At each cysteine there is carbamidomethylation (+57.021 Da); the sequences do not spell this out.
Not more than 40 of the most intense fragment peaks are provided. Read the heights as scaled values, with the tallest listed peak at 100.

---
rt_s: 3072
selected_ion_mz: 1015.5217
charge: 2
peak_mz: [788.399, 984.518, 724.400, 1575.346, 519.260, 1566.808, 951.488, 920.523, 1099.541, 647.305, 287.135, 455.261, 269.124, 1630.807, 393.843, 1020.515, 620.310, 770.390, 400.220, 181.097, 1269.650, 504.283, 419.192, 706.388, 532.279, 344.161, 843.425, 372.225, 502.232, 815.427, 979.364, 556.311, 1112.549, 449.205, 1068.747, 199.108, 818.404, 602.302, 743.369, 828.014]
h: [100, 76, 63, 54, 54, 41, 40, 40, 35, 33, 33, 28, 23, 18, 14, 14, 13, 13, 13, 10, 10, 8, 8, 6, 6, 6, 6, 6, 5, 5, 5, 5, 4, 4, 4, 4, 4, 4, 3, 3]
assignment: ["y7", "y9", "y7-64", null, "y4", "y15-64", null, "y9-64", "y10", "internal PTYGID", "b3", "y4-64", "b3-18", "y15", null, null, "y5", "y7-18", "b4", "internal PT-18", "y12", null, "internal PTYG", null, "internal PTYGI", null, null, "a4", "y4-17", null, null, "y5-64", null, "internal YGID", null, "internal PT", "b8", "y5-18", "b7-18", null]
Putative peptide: ASQLPTYGIDPVPATPM(+15.99)QK
Certainty: 99%
Mods: oxidation on M17
Elemental formula: C90H144N22O29S
Theoretical neutral mass: 2029.0190 Da
Mass error: +4.8 ppm
Explained intensity: 79%
Bonds covered: 9 of 18
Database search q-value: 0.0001
Precursor neutral mass: 2029.029 Da
Stretches of unproven order: A1-Q3, P5-Y7, P11-V12, P13-A14, P16-K19

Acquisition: Species: Schistosoma mansoni. Experimental condition: material: esophageal fragment; time: adult, 45 days after mouse infection. The proteins were cleaved with trypsin.